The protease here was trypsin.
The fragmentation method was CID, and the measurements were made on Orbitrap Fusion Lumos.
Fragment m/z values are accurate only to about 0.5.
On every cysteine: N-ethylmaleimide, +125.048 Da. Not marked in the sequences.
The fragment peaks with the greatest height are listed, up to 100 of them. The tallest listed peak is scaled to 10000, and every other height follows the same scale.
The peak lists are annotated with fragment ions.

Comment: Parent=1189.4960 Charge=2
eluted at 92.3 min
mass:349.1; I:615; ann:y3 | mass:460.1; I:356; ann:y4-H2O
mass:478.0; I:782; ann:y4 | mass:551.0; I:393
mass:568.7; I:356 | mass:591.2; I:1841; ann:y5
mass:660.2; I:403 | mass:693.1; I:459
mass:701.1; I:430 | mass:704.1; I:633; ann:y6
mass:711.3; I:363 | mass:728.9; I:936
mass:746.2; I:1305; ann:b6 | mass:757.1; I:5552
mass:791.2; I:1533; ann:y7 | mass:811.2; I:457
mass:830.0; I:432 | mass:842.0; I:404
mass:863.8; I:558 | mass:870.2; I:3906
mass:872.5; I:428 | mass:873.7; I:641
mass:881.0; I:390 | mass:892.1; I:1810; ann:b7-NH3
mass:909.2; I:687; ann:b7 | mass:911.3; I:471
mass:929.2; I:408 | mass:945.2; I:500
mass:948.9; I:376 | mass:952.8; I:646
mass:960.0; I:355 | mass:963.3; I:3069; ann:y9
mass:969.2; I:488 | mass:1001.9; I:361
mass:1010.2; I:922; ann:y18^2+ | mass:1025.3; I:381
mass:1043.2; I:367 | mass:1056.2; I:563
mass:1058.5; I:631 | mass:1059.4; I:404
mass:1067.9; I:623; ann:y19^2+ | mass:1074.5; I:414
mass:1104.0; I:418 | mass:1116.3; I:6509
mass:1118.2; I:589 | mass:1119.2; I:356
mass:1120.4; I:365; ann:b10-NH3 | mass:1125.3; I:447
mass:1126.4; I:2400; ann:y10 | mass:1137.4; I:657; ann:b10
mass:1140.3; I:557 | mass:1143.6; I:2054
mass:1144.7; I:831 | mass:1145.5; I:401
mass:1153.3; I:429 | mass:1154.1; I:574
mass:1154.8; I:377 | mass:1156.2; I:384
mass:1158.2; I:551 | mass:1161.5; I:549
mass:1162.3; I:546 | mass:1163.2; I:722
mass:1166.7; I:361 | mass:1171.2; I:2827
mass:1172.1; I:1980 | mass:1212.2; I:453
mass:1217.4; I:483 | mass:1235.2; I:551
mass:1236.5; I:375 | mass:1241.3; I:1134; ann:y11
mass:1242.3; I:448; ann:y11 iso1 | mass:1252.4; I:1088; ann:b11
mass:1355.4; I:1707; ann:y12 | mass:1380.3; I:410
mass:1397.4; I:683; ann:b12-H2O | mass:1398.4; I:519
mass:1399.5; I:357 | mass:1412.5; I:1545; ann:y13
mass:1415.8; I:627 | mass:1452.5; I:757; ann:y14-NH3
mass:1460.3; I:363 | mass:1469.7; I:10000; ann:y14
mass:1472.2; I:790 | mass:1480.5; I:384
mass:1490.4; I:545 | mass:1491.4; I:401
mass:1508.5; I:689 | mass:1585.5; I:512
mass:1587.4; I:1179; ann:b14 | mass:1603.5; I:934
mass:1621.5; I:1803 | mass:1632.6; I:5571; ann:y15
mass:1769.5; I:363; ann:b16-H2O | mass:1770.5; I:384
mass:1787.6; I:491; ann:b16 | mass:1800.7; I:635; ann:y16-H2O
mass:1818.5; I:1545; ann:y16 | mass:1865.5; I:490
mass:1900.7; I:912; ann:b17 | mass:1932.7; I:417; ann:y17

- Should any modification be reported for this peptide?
  No modification to report.

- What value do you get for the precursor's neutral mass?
  M = (m/z − 1.00728) × 2 = 2376.977 Da.

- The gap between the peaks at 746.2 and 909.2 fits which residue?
  The match is tyrosine (Y): gap 163.0, residue mass 163.1.

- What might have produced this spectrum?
  #1 GWDSNWYGGNDYGDSLLEDSK [confident]

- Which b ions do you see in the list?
  b6, b7, b10, b11, b14, b16 and b17.